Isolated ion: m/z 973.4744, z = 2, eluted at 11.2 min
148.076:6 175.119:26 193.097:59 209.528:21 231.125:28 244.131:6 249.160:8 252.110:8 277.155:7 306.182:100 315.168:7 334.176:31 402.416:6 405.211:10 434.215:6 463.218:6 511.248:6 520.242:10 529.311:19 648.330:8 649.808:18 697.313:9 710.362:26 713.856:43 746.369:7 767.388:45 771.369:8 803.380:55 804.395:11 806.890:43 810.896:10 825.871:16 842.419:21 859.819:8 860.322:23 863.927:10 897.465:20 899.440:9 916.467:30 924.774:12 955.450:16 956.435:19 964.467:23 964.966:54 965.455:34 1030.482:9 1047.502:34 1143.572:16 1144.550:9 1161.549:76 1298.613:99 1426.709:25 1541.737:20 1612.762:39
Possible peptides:
- [Carbamidomethyl]-YIADKHNMLGGC[Carbamidomethyl]PKER | 60%
Matched peaks:
y(1) 175.119
a(1) 193.097
internal DK 244.131
internal HN 252.110
a(2) 306.182
internal ADK 315.168
b(2) 334.176
b(3) 405.211
internal KHNM 511.248
b(4) 520.242
y(4) 529.311
b(5) 648.330
y(11)(2+) 649.808
y(12)(2+) 713.856
y(6) 746.369
b(6)-H2O 767.388
y(13)(2+) 771.369
y(7) 803.380
y(14)(2+) 806.890
b(7) 899.440
y(8) 916.467
precursor-H2O(2+) 964.467
precursor-NH3(2+) 964.966
b(8) 1030.482
y(9) 1047.502
b(9) 1143.572
y(10) 1161.549
y(11) 1298.613
y(12) 1426.709
y(13) 1541.737
y(14) 1612.762

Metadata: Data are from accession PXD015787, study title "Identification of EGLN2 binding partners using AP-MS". Sample origin: Homo sapiens. Conditions of this sample: material: cell lysate GST pull-down; extract: GST affinity purification, tryptic peptides. Proteins were digested with trypsin. The spectra come from Q Exactive, and fragmentation was by HCD.